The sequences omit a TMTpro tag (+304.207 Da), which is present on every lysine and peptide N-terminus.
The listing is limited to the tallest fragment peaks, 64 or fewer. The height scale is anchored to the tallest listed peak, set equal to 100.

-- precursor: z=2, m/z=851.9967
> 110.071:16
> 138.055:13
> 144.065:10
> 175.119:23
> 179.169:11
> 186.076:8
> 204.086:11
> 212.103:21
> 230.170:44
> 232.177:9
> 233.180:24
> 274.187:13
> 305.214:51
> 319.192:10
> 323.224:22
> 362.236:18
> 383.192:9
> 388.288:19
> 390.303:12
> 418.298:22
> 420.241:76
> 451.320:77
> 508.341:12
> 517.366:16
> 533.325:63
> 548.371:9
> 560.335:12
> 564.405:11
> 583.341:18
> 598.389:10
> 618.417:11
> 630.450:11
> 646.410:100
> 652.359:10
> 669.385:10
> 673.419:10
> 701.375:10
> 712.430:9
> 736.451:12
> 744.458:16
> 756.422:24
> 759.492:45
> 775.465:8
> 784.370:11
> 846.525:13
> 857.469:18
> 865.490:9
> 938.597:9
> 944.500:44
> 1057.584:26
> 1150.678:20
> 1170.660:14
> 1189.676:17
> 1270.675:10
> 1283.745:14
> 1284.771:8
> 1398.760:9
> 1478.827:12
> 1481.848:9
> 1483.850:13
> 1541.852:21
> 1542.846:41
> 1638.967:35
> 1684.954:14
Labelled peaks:
305.214,cleaved tag
420.241,b1
451.320,y1
533.325,b2
618.417,a3
646.410,b3
652.359,y2-NH3
669.385,y2
756.422,y3
759.492,b4
846.525,b5
857.469,y4
944.500,y5
1057.584,y6
1170.660,y7
1283.745,y8
Candidate: DLLISTSW(+31.99)K
Confidence in the match: 90%
PTMs: dioxidation on W8
Calculated mass: 1701.9798 Da
Precursor mass error: -0.6 ppm
From protein: Ferroptosis suppressor protein 1 (Aifm2, Q8BUE4)
Taxon: Mus musculus
Residues the ladder does not order: none

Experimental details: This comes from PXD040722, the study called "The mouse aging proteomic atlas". The material is from Mus musculus. Sample conditions: strain: C57BL/6J; genotype: wild type; mixed in run: ages 6, 15, 24 and 30 months. Cleavage enzyme: trypsin. Instrument for these spectra: Orbitrap Fusion Lumos.